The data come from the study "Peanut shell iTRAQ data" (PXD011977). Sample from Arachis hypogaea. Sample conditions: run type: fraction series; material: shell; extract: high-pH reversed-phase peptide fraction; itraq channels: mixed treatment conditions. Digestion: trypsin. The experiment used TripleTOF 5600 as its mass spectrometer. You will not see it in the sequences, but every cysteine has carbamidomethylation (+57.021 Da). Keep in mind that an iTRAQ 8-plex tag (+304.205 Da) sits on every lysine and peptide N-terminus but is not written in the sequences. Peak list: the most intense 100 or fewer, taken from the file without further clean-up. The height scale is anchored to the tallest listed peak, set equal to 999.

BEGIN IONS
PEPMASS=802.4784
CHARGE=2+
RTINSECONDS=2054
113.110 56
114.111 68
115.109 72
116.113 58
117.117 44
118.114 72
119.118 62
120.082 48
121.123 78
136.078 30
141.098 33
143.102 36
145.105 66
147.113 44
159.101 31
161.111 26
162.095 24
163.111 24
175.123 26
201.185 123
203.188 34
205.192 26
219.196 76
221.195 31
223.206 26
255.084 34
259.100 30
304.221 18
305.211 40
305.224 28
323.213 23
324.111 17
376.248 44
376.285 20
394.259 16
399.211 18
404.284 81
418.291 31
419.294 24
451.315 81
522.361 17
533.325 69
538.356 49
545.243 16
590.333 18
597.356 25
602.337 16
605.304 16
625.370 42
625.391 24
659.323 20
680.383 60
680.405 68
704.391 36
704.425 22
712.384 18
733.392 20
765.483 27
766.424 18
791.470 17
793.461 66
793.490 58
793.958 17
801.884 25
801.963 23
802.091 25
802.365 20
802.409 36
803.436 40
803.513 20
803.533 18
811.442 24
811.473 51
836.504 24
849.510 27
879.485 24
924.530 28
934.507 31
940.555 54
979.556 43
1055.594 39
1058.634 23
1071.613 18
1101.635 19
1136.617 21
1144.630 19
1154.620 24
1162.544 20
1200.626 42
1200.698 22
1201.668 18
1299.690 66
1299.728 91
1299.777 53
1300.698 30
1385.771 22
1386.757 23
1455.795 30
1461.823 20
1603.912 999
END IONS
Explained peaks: y1 +K 451.315; y2 +S 538.356; y3 +S 625.391; y4 +W 811.473; y5 +L 924.530; y6 +F 1071.613; b1 +V 404.284; b2 +E 533.325; b3 +F 680.383; b4 +L 793.490; b5 +W 979.556; a1 376.285; a4 765.483; p-H2O++ 793.461; cleaved tag 305.211; reporter 113.110; reporter 114.111; reporter 115.109; reporter 116.113; reporter 117.117; reporter 118.114; reporter 119.118; reporter 121.123; p-H2O++ 13C 793.958
Best candidate: VEFLWSSK - 0.99
Chemical formula: C62[13C]14H118N16[15N]2O19; Monoisotopic mass: 1602.9231 Da; Precursor error: +11.9 ppm; Intensity explained: 27%; Bonds covered: 7 of 7; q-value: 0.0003; Source protein: tyrosine--tRNA ligase (Ahy_A02g005636, A0A445E7G1); Residues whose order the peaks leave open: none